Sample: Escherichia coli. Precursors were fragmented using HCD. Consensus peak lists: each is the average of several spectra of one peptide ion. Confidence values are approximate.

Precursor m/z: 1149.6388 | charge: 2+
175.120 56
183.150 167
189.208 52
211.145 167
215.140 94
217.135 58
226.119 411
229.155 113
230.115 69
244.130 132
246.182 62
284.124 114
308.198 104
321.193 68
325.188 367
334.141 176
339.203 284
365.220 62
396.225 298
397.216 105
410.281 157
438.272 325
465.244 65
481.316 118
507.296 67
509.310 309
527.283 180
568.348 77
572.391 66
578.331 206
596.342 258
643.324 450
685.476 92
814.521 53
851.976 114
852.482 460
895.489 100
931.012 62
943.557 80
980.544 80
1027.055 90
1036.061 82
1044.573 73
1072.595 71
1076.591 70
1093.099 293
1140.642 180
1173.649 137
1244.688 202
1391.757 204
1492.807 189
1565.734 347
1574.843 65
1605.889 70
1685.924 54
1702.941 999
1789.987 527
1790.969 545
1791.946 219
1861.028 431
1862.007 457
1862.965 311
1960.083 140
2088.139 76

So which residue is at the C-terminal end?
The residue is lysine (K).

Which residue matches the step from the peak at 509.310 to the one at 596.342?
The gap amounts to 87.032; the matching residue is serine (S) at residue mass 87.032.

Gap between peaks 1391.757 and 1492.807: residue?
The match is threonine (T): gap 101.050, residue mass 101.048.

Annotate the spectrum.
183.15 = a2, 211.15 = b2, 215.14 = int. LT, 226.12 = int. PQ, 229.16 = y2-NH3, 246.18 = y2, 321.19 = b3-H2O, 325.19 = int. PQV, 339.20 = b3, 396.23 = int. PQVA, 410.28 = a4, 438.27 = b4, 481.32 = a5, 509.31 = b5, 568.35 = a6, 572.39 = y5, 578.33 = b6-H2O, 596.34 = b6, 685.48 = y6, 814.52 = y7, 851.98 = y15++, 895.49 = y16++, 931.01 = y17++, 943.56 = y8, 980.54 = y18++, 1027.06 = b19++, 1036.06 = y19-NH3++, 1044.57 = y19++, 1072.60 = y9, 1076.59 = b20++, 1093.10 = y20++, 1140.64 = prec-H2O++, 1173.65 = y10, 1244.69 = y11, 1391.76 = y12, 1492.81 = y13, 1605.89 = y14, 1685.92 = y15-NH3, 1702.94 = y15, 1789.99 = y16, 1790.97 = y16 isotope, 1791.95 = y16 2nd isotope, 1861.03 = y17, 1862.01 = y17 isotope, 1960.08 = y18, 2088.14 = y19

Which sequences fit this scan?
LPQVASPLTFATEEEIRAVVK [high]

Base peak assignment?
m/z 1702.941 corresponds to y15, i.e. the last 15 residues (PLTFATEEEIRAVVK), charge 1+.